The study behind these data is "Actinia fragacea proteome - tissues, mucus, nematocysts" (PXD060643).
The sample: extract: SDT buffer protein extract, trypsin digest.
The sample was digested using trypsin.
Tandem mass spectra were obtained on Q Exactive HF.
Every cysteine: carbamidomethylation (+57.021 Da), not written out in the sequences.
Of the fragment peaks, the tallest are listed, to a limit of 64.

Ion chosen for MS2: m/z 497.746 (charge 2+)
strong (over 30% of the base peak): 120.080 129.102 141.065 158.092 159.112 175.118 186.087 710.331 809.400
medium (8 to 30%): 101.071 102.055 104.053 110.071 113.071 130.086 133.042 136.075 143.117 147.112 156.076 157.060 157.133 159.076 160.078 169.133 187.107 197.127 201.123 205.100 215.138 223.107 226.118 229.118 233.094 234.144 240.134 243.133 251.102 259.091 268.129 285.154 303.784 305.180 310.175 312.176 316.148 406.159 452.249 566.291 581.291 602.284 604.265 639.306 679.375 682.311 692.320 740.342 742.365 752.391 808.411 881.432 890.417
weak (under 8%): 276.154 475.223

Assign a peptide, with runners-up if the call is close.
NAVEEFASK (prob. 0.99)

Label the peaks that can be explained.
[(158.092, "a2+"), (710.331, "y6+"), (186.087, "b2+"), (809.400, "y7+"), (120.080, "imm(F)"), (129.102, "y1-H2O+"), (141.065, "int AS-H2O"), (452.249, "y4+"), (234.144, "y2+"), (285.154, "b3+"), (581.291, "y5+"), (147.112, "y1+"), (305.180, "y3+"), (692.320, "y6-H2O+"), (102.055, "imm(E)"), (130.086, "y1-NH3+"), (229.118, "int VE"), (201.123, "int VE-CO"), (259.091, "int EE"), (406.159, "int EEF"), (268.129, "b3-NH3+"), (159.076, "int AS")]